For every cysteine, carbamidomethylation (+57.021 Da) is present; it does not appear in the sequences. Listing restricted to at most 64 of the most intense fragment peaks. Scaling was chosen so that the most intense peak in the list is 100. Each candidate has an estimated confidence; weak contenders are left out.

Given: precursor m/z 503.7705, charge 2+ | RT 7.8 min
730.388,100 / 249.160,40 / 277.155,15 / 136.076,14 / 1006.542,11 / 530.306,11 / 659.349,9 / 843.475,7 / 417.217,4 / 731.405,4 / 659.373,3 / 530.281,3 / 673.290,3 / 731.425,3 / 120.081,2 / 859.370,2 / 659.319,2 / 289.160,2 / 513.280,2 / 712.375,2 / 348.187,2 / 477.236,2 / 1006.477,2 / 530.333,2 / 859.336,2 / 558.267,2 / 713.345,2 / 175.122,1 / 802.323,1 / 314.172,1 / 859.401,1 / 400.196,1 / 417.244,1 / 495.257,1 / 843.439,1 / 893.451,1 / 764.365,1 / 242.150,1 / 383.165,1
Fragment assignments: 136.076 [immonium Y], 175.122 [y1], 242.150 [internal-LQ], 249.160 [a2], 277.155 [b2], 289.160 [y2], 314.172 [internal-IAE], 348.187 [b3], 400.196 [y3-NH3], 417.217 [y3], 477.236 [b4], 495.257 [precursor-NH3²⁺], 513.280 [y4-NH3], 530.306 [y4], 659.349 [y5], 712.375 [y6-H2O], 713.345 [y6-NH3], 730.388 [y6], 843.475 [y7]
Putative IDs: {"YIAELQNR": 0.99}
Elemental formula: C44H71N13O14
Intensity explained: 82%
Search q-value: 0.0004
Protein's organism: Strongyloides stercoralis
Measured neutral mass: 1005.526 Da

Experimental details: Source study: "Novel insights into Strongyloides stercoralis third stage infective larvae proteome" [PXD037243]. Sample: Strongyloides stercoralis. 10,000 iL3 lysed in RapiGest/TEAB with sonication; reduced (TCEP), alkylated (iodoacetamide), trypsin-digested, C18 cleanup. Micro-LC (Halo C18) and nano-LC (PepMap C18) with TripleTOF 5600+ DDA; searched with ProteinPilot/Mascot against S. stercoralis UniProt. Conditions of this sample: material: infective third-stage larvae (iL3); time: 3 days agar plate culture; extract: RapiGest SF in TEAB lysate, tryptic digest. The enzyme used for digestion was trypsin. Instrument: TripleTOF 5600.